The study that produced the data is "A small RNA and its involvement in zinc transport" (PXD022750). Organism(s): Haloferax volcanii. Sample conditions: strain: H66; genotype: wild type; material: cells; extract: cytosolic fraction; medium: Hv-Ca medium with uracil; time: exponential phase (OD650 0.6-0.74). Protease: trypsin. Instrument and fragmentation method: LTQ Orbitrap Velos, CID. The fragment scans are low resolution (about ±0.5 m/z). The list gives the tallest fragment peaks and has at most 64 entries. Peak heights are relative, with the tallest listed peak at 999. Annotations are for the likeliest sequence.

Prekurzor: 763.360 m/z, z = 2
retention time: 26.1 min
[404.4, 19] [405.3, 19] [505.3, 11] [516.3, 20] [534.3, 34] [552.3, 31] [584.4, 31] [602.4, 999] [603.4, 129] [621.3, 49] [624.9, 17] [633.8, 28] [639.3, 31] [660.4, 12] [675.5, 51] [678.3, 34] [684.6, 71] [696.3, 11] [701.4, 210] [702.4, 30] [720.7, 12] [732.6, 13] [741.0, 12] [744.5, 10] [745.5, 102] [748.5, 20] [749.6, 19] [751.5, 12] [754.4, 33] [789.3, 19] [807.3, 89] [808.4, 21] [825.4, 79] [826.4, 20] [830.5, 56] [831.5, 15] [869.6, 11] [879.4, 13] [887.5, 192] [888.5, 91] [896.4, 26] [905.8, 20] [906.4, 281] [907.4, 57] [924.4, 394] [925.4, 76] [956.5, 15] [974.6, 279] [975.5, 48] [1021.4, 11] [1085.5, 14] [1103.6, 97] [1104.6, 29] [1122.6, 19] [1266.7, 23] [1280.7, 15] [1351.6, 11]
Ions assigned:
505.3,y5
534.3,b5-H2O
552.3,b5
584.4,y6-H2O
602.4,y6
603.4,y6 M+1
621.3,b6-H2O
633.8,y12^2+
639.3,b6
675.5,y13-H2O^2+
678.3,b7-H2O
696.3,b7
701.4,y7
702.4,y7 M+1
754.4,precursor-H2O^2+
807.3,b8-H2O
825.4,b8
826.4,b8 M+1
830.5,y8
831.5,y8 M+1
887.5,y9
888.5,y9 M+1
896.4,a9
906.4,b9-H2O
907.4,b9-H2O M+1
924.4,b9
925.4,b9 M+1
974.6,y10
975.5,y10 M+1
1103.6,y11
1266.7,y12
1351.6,b14
First choice: SATYESGEVPTGTAR 0.99
PTMs: none
Elemental formula: C63H100N18O26
Theoretical neutral mass: 1524.7056 Da
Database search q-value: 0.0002
Organism: Haloferax volcanii
Precursor neutral mass: 1524.705 Da